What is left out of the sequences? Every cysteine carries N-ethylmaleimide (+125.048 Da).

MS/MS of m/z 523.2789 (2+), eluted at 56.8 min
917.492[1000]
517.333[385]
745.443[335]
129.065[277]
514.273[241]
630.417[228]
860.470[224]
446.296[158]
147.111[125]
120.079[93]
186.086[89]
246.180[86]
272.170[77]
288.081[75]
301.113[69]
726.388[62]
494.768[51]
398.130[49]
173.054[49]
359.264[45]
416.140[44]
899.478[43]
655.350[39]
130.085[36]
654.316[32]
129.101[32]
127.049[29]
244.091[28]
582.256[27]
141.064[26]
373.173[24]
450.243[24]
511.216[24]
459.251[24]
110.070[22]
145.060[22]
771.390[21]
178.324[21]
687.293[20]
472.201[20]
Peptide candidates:
1. GAGDDLASLVK, probability 99%
Mods: none; Formula: C44H76N12O17; Precursor mass error: -1.8 ppm; Bonds covered: 10 of 10; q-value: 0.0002; Precursor neutral mass: 1044.543 Da
Labelled peaks: [(147.111, "y1 +K"), (246.180, "y2 +V"), (359.264, "y3 +L"), (446.296, "y4 +S"), (517.333, "y5 +A"), (630.417, "y6 +L"), (745.443, "y7 +D"), (860.470, "y8 +D"), (917.492, "y9 +G"), (459.251, "y9^2"), (494.768, "y10^2 +A"), (129.065, "b2 +GA"), (186.086, "b3 +G"), (301.113, "b4 +D"), (416.140, "b5 +D"), (687.293, "b8 +LAS"), (129.101, "y1-18"), (130.085, "y1-17"), (899.478, "y9-18"), (450.243, "y9-18^2"), (398.130, "b5-18"), (511.216, "b6-18"), (582.256, "b7-18"), (514.273, "prec-18^2"), (145.060, "internal-GD-28"), (173.054, "internal-GD"), (244.091, "internal-AGD"), (288.081, "internal-GDD")]

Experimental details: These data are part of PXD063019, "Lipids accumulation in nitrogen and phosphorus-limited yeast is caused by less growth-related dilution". Organisms in this study: Yarrowia lipolytica and Rhodotorula toruloides. Recorded for this sample: strain: IFO0880; material: cells; method: label-free data-dependent acquisition, Orbitrap Fusion Lumos. Proteins were proteolysed with trypsin. MS2 fragmentation method: HCD.